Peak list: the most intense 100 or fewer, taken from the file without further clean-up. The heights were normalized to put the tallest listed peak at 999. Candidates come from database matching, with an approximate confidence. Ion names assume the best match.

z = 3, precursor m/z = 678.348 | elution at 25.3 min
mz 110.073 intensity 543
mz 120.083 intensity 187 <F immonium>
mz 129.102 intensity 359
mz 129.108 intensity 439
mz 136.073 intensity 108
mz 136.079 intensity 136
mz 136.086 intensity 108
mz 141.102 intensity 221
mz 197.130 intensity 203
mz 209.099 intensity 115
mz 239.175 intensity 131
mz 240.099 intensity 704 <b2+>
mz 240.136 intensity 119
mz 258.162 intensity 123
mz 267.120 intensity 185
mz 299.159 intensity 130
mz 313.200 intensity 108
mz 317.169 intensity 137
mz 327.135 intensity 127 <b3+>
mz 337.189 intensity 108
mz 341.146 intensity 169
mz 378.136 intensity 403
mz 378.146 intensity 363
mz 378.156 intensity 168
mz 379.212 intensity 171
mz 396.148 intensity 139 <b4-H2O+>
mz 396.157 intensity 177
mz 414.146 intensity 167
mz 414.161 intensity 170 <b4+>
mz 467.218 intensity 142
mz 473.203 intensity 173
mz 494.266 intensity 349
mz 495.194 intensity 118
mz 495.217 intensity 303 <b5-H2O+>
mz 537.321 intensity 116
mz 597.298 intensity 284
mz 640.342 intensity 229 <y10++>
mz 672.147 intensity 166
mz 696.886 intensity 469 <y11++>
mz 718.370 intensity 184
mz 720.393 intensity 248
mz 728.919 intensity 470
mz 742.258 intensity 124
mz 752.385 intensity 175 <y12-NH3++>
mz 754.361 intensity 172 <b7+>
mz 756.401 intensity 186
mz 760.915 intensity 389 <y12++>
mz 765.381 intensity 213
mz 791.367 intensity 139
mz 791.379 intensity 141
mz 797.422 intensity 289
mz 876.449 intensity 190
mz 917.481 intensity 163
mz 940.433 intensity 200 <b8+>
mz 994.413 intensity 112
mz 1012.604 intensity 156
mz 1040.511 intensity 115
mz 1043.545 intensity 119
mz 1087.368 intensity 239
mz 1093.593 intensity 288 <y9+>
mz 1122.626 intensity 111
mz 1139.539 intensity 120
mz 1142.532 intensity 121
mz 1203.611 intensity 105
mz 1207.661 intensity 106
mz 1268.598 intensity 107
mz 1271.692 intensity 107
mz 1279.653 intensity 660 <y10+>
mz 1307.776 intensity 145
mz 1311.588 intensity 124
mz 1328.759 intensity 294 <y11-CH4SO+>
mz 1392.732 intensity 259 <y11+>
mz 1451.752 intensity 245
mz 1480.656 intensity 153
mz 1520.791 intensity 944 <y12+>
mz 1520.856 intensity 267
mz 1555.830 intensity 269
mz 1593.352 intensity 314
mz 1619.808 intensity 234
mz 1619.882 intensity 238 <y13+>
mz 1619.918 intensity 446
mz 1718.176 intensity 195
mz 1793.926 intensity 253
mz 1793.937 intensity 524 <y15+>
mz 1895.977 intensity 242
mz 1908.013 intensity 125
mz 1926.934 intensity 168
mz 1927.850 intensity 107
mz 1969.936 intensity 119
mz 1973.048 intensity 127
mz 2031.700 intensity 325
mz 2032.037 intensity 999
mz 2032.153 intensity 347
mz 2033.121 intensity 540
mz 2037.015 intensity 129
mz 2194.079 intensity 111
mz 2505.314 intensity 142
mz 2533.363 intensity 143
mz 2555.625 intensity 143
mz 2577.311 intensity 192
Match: (-17.03)-QQSSVQLWVSFGRKPM(+15.99)R
Conf.: 90%
Alternatives: none close
Monoisotopic mass: 2032.0313 Da
Share of listed intensity explained: 28%
From protein: Sortilin-related receptor (SORL1, Q92673)
Position in protein: 320-336
Organism: Homo sapiens

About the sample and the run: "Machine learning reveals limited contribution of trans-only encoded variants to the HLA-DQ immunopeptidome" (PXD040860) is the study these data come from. Biological source: Homo sapiens. The sample: run type: fraction series; strain: IHW09084; material: HLA-homozygous B lymphoblastoid cells; medium: RPMI with 15% fetal bovine serum and sodium pyruvate; extract: HLA-DQ-bound peptides (SPVL3 antibody affinity eluate); fraction: RP-HPLC fraction 23. Digestion enzyme: none used. What were the spectra measured on? TripleTOF 5600.